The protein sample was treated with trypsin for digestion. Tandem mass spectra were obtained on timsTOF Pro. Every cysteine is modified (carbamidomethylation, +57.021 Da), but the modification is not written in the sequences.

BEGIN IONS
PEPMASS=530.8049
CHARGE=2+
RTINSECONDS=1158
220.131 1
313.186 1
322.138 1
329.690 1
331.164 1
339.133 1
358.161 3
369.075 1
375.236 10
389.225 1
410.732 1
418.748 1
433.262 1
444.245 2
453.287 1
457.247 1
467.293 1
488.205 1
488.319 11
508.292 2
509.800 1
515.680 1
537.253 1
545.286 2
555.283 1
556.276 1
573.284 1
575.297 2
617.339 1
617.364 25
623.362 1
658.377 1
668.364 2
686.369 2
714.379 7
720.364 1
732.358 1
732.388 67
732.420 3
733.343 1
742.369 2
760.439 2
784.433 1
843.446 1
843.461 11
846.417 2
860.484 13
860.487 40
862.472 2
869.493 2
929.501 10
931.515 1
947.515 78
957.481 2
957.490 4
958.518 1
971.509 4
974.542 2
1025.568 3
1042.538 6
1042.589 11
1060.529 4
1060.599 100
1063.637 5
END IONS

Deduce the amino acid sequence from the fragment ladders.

Precursor m/z = 530.8049, charge = 2+, neutral mass = 1059.595 Da.

The y series goes from the C-terminus, and its starting value is water plus a proton (19.018):
y? 375.236: +356.218 = a gap, not read here
y? 488.319: +113.083 = L/I
y? 617.364: +129.045 = E
y? 732.388: +115.024 = D
y? 860.484: +128.096 = K
y? 947.515: +87.031 = S
Spacing between the final y ion and MH+: 113.09 = L/I

In the b series, reading runs from the N-terminus and begins at a proton (1.007):
b? 444.245: +443.238 = a gap, not read here
b? 573.284: +129.039 = E
b? 686.369: +113.085 = L/I
Last b ion to whole peptide (MH+, less water): 356.22 = a gap, not read here

That gives LSKDEL[356.218 Da]; these steps do not settle the rest. L is written for L/I.

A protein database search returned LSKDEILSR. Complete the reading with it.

- LSR: calculated 356.217, observed 356.218
Peptide mass: 1059.592 Da (calculated).

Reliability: confident
Fragment ions:
- 331.164: internal SKD
- 358.161: internal DEI
- 375.236: y3
- 444.245: b4
- 488.319: y4
- 555.283: b5-H2O
- 573.284: b5
- 617.364: y5
- 658.377: a6
- 668.364: b6-H2O
- 686.369: b6
- 714.379: y6-H2O
- 732.388: y6
- 843.461: y7-NH3
- 860.484: y7
- 929.501: y8-H2O
- 947.515: y8
- 1060.599: precursor